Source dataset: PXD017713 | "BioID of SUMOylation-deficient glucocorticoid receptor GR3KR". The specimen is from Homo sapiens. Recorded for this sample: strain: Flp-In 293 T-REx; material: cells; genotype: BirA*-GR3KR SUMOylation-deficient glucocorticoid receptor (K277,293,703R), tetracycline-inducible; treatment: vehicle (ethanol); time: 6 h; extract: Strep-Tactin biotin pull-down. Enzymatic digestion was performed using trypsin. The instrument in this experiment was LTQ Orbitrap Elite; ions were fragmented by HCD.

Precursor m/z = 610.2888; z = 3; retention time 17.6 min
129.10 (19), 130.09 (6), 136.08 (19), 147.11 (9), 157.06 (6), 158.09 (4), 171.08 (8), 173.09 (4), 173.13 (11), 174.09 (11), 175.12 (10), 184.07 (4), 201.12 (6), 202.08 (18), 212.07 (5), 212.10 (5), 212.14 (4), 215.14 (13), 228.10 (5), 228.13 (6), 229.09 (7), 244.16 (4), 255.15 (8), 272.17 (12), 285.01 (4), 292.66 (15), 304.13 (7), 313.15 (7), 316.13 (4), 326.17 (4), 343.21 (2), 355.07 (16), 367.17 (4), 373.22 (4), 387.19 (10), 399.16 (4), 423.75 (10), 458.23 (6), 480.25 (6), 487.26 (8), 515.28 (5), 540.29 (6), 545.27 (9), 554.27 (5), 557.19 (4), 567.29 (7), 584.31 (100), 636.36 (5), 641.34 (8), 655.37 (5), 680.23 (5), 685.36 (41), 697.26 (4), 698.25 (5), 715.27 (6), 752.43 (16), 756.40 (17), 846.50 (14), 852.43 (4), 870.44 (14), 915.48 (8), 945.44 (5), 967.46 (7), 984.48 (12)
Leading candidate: NSNSGNSALNNATPNTPR
ID confidence: 0.99
Molecular formula: C71H117N27O30; Monoisotopic mass: 1827.8460 Da; Precursor mass error: -0.8 ppm; Share of listed intensity explained: 55%; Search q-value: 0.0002; From protein: Myocardin-related transcription factor B (MRTFB, Q9ULH7); Residues: 355-372; Neutral mass: 1827.845 Da
Annotation:
584.31  y5
685.36  y6
202.08  b2
756.40  y7
292.66  y5^2+
870.44  y8
984.48  y9
272.17  y2
174.09  a2
175.12  y1
487.26  y4
255.15  y2-NH3
967.46  y9-NH3
229.09  internal NN
313.15  internal TPN
567.29  y5-NH3
715.27  b8-NH3
540.29  y10-H2O^2+
228.13  internal LN
212.10  internal PN
373.22  y3
173.09  internal AT
184.07  b2-H2O
316.13  b3
158.09  y1-NH3
557.19  b6-NH3
852.43  y8-H2O